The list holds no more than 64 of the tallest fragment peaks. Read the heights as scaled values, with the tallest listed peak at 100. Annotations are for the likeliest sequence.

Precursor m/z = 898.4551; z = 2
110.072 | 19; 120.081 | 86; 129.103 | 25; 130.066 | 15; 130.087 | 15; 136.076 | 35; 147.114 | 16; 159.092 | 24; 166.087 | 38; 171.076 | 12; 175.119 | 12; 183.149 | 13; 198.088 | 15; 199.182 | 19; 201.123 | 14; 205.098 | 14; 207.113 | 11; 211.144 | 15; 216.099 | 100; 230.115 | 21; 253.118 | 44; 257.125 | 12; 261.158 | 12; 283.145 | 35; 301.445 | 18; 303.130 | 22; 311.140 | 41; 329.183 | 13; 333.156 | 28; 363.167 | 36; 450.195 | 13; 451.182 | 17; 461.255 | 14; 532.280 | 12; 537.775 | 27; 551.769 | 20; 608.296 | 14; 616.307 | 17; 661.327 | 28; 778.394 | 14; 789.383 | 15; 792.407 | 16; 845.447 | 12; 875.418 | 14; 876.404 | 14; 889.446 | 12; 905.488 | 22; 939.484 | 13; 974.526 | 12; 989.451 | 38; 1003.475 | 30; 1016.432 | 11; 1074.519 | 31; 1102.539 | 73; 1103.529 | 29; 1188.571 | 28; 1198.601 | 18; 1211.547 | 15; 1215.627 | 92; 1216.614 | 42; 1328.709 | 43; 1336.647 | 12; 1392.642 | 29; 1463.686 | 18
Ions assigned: immonium H = 110.072; immonium F = 120.081; immonium Y = 136.076; y(1) = 166.087; internal-SQ-H2O = 198.088; internal-LS = 201.123; internal-SQ = 216.099; y(2) = 253.118; internal-FI = 261.158; a(2) = 283.145; internal-SQS = 303.130; b(2) = 311.140; internal-LSQ = 329.183; y(3)-H2O = 363.167; y(4)-H2O = 450.195; y(4)-NH3 = 451.182; b(9)^2 = 551.769; b(7) = 875.418; p-H2O^2 = 889.446; b(8) = 989.451; b(9) = 1102.539; b(10)-NH3 = 1198.601; b(10) = 1215.627; b(11) = 1328.709
Proposed peptide: YFIEQGHNILLSQSF (prob. 99%)
PTMs: none
Formula: C84H122N20O24
Precursor mass error: +0.9 ppm
Bonds covered: 8 of 14
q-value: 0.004

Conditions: Species: Danio rerio. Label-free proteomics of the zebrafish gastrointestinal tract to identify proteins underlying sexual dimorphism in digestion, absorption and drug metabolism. Sample conditions: material: gastrointestinal tract. The proteins had been digested by trypsin. Tandem mass spectra were obtained on Q Exactive HF by means of HCD fragmentation.